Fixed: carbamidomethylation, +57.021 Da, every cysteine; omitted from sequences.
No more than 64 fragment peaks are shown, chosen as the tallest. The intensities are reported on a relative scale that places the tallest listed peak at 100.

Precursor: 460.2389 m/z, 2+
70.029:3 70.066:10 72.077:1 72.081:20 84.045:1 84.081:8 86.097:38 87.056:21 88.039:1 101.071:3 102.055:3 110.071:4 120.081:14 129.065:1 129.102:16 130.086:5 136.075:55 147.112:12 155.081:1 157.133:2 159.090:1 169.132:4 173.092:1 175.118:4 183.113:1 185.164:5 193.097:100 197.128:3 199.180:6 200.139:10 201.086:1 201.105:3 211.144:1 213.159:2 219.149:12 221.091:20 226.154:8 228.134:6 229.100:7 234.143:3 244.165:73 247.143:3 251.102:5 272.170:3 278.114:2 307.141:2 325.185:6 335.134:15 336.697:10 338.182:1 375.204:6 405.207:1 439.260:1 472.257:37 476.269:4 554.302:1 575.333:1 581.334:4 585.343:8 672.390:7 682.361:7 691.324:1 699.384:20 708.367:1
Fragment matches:
m/z 147.112: y1 +K
m/z 244.165: y2 +P
m/z 375.204: y3 +M
m/z 472.257: y4 +P
m/z 585.343: y5 +L
m/z 699.384: y6 +N
m/z 221.091: b2 +GY
m/z 335.134: b3 +N
m/z 129.102: y1-H2O
m/z 130.086: y1-NH3
m/z 226.154: y2-H2O
m/z 682.361: y6-NH3
m/z 193.097: a2
m/z 307.141: a3
m/z 200.139: internal NL-CO
m/z 201.105: internal PM-CO
m/z 211.144: internal LP
m/z 228.134: internal NL
m/z 229.100: internal PM
m/z 278.114: internal YN
m/z 325.185: internal NLP
m/z 70.066: immonium P
m/z 84.081: immonium K-NH3
m/z 86.097: immonium L/I
m/z 87.056: immonium N
m/z 136.075: immonium Y
Top hit: GYNLPMPK
Probability: 0.99
Modified residues: none; Theoretical neutral mass: 918.4633 Da; Explained intensity: 78%; Cleavages seen: 6 of 7; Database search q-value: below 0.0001; Protein's organism: Nasonia vitripennis; Order not fixed by the main ion series: G1-Y2

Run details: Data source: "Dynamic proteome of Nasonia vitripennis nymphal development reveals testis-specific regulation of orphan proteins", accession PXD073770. Biological source: Nasonia vitripennis. Proteomic profiling of heads, legs and testes of Nasonia vitripennis males across four successive pupal stages (white, red-eyed white, bicolor, black nymph), with a focus on testis differentiation. Each tissue and stage was sampled as three independent pools of 64 wasps. Digested with trypsin. The instrument used was Q Exactive HF.